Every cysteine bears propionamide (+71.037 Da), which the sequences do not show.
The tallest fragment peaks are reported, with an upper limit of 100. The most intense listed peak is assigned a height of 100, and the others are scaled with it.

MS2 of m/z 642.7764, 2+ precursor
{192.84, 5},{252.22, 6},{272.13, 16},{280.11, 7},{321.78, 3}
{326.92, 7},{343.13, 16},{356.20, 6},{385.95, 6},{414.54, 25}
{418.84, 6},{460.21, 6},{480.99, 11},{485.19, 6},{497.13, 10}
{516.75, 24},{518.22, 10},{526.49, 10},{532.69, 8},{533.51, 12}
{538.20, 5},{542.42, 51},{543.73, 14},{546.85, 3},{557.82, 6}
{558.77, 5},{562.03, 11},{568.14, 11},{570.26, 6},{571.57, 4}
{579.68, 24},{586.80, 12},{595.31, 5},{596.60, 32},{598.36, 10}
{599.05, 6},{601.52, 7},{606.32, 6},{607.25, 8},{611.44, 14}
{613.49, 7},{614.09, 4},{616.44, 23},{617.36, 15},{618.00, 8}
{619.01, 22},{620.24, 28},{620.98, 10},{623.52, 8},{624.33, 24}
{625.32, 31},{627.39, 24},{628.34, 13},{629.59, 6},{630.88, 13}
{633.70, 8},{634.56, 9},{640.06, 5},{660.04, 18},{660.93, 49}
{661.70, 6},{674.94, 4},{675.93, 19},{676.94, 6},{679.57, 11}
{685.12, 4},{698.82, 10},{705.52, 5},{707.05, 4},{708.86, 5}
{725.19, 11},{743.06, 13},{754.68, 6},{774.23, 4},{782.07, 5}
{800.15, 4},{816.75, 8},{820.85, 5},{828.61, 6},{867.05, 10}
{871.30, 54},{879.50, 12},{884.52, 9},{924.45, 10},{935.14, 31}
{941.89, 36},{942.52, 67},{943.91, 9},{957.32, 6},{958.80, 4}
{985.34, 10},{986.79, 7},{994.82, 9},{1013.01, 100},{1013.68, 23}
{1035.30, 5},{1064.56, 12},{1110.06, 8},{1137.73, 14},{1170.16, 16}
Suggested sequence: GYEDDYGAAAPR [confident]
Modifications: none
Monoisotopic mass: 1283.5418 Da
Matched intensity: 24%
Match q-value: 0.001
Protein match: Single-stranded DNA-binding protein (Defa_22290, A0ABQ0EAQ7)
Protein's organism: Desulfovibrio falkowii
Order taken from the database: G1-Y2, D4-Y6, P11-R12
Annotated peaks: 272.13 [y2]; 343.13 [y3]; 485.19 [y5]; 542.42 [y6]; 935.14 [y9]; 1064.56 [y10]; 532.69 [y10²⁺]; 743.06 [b6]; 800.15 [b7]; 871.30 [b8]; 942.52 [b9]; 562.03 [b5-H2O]; 725.19 [b6-H2O]; 924.45 [b9-H2O]; 633.70 [precursor-H2O²⁺]

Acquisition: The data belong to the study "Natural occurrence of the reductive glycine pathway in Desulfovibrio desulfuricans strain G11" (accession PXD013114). The sample originates from Desulfovibrio falkowii. Recorded for this sample: strain: G11 (DSM 7057); material: cells; medium: heterotrophic (acetate/H2/CO2/sulphate); time: late exponential phase. Cleaved with trypsin. Measured on LTQ Orbitrap (CID). Fragment tolerance: 0.5 m/z.